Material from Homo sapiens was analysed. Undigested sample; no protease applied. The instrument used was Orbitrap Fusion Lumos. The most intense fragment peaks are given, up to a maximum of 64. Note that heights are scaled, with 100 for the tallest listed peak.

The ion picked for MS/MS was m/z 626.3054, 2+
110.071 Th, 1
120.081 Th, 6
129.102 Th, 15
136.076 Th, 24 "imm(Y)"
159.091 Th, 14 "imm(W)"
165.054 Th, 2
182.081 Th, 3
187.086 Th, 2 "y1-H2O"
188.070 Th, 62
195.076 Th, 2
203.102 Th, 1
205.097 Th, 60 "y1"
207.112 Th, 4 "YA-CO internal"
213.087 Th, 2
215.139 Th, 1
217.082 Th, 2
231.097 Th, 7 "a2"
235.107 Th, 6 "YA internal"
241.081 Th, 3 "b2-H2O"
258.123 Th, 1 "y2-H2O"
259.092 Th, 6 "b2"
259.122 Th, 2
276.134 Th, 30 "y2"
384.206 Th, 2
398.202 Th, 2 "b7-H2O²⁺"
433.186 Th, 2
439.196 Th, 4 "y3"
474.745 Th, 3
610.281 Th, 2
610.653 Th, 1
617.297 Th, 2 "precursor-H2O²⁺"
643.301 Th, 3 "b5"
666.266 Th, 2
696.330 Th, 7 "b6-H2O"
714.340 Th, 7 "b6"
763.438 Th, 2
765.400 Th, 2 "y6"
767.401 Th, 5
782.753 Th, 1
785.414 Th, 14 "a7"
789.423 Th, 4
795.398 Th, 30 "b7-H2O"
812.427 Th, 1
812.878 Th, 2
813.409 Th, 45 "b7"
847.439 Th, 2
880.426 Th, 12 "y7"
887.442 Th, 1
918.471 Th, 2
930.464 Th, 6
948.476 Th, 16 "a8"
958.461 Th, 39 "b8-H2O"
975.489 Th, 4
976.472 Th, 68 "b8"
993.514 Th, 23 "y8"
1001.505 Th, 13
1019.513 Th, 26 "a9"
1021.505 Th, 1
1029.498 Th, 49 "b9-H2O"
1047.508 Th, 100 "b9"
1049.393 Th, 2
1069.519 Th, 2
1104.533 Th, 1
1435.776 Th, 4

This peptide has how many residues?
Peptide length = 10 residues.

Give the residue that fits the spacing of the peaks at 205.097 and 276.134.
Observed 71.037, residue mass 71.037, matched to alanine (A).

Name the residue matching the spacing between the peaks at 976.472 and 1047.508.
It works out to 71.036, which fits alanine (A) (residue mass 71.037).

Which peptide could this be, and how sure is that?
EEIDRAVYAW, 99%

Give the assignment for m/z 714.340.
m/z 714.340 is identified as b6, representing the first 6 residues (EEIDRA), charge 1+.

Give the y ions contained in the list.
y1, y2, y3, y6, y7 and y8.

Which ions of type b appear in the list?
b2, b5, b6, b7, b8 and b9.